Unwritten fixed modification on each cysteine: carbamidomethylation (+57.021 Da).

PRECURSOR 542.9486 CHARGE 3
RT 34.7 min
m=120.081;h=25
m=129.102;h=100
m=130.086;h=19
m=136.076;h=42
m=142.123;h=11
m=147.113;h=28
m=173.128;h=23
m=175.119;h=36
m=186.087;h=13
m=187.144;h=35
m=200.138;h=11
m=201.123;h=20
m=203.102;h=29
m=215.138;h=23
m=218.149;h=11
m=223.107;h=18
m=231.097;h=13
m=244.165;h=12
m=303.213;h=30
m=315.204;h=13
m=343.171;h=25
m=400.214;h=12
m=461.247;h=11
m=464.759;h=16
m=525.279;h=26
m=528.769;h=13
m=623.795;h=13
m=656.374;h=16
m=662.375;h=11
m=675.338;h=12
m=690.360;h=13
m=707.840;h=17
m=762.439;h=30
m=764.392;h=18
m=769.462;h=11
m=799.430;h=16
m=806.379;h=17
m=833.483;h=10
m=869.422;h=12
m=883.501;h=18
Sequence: TEQIVHIMGEADKR (0.90)
Modifications: none; Monoisotopic mass: 1625.8195 Da; Error: +2.7 ppm; Bonds covered: 6 of 13; Protein: Probable ATP-dependent RNA helicase DDX23 (100117972, A0A7M7LLK9); Neutral mass: 1625.824 Da
Assigned peaks: 175.12 is y1 | 303.21 is y2 | 203.10 is a2 | 806.38 is y7 | 528.77 is y9(2+) | 231.10 is b2 | 690.36 is b6-H2O | 675.34 is y6

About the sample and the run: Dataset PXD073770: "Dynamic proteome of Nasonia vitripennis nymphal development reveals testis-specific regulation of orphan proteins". The sample was taken from Nasonia vitripennis. The protease here was trypsin. MS used: Q Exactive HF.